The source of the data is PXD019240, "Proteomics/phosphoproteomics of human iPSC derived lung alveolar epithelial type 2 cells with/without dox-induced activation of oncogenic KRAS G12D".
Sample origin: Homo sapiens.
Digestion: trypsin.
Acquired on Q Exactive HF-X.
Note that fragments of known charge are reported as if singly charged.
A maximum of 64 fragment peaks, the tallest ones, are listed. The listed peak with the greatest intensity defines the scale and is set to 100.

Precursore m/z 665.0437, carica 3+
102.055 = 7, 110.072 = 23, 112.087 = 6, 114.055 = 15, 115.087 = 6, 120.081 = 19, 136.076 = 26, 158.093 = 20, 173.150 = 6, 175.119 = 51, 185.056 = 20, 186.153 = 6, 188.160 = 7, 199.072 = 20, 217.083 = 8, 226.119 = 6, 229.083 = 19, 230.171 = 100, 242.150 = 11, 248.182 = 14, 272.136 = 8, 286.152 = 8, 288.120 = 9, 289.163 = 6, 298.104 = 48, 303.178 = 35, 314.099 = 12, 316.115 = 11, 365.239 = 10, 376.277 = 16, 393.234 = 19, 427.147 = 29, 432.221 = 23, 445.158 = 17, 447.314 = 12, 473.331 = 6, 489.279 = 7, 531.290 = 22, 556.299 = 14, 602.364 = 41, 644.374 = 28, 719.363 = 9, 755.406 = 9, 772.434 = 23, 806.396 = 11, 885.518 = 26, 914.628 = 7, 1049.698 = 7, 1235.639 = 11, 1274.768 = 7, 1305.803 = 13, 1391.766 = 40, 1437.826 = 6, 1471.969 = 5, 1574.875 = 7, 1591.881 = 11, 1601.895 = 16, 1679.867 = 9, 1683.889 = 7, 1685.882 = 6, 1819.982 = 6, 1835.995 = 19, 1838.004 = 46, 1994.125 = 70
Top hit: [TMT6plex]-YYYSIK[TMT6plex]DISIGGR (confidence 99%)
Modifications: a TMT 6/10/11-plex tag on the N-terminus and a TMT 6/10/11-plex tag on K6; Calculated mass: 1992.1086 Da; Precursor mass error: +0.3 ppm; Explained intensity: 34%; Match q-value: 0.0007; Protein: Laminin subunit alpha-5 (LAMA5, O15230); Protein positions: 287-299; Taxon: Homo sapiens; Measured neutral mass: 1992.109 Da
Fragment matches:
| m/z | ion |
|---|---|
| 112.087 | immonium R-17 |
| 136.076 | immonium Y |
| 158.093 | y1-17 |
| 175.119 | y1 |
| 230.171 | tag ion |
| 272.136 | y3-17 |
| 289.163 | y3 |
| 365.239 | a1 |
| 393.234 | b1 |
| 489.279 | y5 |
| 556.299 | b2 |
| 602.364 | y6 |
| 719.363 | b3 |
| 806.396 | b4 |
| 1274.768 | y10 |
| 1391.766 | b7 |
| 1437.826 | y11 |
| 1591.881 | b9 |